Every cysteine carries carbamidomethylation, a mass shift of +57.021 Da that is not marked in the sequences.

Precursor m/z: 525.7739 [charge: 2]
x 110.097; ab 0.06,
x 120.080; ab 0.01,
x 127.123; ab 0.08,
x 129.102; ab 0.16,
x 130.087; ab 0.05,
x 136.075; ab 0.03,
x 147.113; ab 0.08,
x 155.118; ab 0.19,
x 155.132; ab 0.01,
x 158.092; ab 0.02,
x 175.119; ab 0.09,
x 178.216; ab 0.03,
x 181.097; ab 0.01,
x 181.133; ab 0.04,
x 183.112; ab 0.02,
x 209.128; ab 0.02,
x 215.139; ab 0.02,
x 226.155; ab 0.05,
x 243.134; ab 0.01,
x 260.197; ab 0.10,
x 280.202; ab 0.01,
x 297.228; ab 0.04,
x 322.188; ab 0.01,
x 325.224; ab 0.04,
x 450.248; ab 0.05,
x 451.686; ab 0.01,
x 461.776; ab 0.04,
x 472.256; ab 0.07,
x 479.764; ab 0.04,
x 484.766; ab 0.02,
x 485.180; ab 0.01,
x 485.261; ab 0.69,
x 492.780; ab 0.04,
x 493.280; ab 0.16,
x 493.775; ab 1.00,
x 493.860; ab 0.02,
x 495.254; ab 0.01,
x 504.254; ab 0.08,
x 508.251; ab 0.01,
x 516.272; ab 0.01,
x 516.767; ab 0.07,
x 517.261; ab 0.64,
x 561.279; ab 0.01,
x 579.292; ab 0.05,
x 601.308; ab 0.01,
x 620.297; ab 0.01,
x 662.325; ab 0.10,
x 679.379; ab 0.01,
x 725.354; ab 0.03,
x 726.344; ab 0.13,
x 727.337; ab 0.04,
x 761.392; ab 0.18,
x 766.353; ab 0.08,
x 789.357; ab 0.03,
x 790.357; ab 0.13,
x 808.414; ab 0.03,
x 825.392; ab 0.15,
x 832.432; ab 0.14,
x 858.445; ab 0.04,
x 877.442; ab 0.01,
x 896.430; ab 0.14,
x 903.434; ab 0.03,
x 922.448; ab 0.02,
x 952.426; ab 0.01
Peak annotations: [(175.119, "y(1)"), (322.188, "y(2)"), (450.248, "y(3)"), (579.292, "y(4)"), (825.392, "y(6)"), (896.430, "y(7)"), (155.118, "b(1)"), (226.155, "b(2)"), (325.224, "b(3)"), (472.256, "b(4)"), (601.308, "b(5)"), (158.092, "y(1)-NH3"), (561.279, "y(4)-H2O"), (662.325, "y(5)-CH4SO"), (761.392, "y(6)-CH4SO"), (832.432, "y(7)-CH4SO"), (209.128, "b(2)-NH3"), (127.123, "a(1)"), (297.228, "a(3)"), (493.775, "precursor-CH4SO++"), (516.767, "precursor-H2O++"), (517.261, "precursor-NH3++"), (120.080, "F immonium")]
Call: [Delta:H(2)C(2)]-KAVM[Oxidation]EQFR (85%)
Calculated mass: 1049.5328 Da; Error: +0.4 ppm; Explained intensity: 57%; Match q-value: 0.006

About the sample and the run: Sample details: run type: standard; material: synthetic tryptic peptide pool. Spectra were recorded on Orbitrap Fusion ETD using HCD fragmentation. Source: synthetic peptides.